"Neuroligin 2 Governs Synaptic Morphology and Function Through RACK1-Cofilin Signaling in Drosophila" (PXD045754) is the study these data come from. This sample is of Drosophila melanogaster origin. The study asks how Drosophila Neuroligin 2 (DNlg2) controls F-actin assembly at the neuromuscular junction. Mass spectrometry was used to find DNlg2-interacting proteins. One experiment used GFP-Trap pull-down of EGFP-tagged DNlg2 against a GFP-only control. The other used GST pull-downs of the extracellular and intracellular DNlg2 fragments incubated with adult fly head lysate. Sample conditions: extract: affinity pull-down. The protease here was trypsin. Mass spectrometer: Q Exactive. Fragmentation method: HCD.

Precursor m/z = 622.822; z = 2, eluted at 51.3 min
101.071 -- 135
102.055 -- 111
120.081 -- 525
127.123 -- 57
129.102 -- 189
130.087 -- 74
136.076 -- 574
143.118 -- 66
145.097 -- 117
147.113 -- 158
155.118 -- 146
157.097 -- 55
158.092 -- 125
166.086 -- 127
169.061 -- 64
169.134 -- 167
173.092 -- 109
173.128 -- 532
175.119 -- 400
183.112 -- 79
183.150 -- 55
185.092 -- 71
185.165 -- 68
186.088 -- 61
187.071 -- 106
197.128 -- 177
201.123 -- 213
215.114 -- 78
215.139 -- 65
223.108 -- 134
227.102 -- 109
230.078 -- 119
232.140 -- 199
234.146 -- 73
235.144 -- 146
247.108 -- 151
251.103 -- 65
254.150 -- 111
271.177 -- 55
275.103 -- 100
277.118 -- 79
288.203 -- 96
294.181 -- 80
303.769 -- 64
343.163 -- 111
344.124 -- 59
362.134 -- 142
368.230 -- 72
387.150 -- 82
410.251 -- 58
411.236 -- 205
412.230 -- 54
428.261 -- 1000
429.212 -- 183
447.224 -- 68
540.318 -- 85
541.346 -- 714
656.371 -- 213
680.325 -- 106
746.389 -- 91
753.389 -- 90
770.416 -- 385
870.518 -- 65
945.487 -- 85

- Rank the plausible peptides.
  [Gln->pyro-Glu]-QYSINDLPVGR
Probability correct: 0.90
Other candidates: -

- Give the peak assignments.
  101.071 [imm. Q] | 129.102 [internal-VG-28] | 136.076 [imm. Y] | 157.097 [internal-VG] | 158.092 [y(1)-17] | 169.134 [internal-PV-28] | 173.128 [internal-SI-28] | 175.119 [y(1)] | 183.112 [internal-SI-18] | 197.128 [internal-PV] | 201.123 [internal-SI] | 215.114 [y(2)-17] | 223.108 [internal-YS-28] | 230.078 [internal-ND] | 232.140 [y(2)] | 247.108 [a(2)] | 251.103 [internal-YS] | 254.150 [internal-PVG] | 271.177 [y(5)^2] | 275.103 [b(2)] | 343.163 [internal-IND] | 344.124 [b(3)-18] | 362.134 [b(3)] | 410.251 [y(4)-18] | 411.236 [y(4)-17] | 428.261 [y(4)] | 541.346 [y(5)] | 656.371 [y(6)] | 753.389 [y(7)-17] | 770.416 [y(7)]

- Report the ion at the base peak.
  What appears at m/z 428.261 is y(4), namely the last 4 residues (PVGR), charge 1+.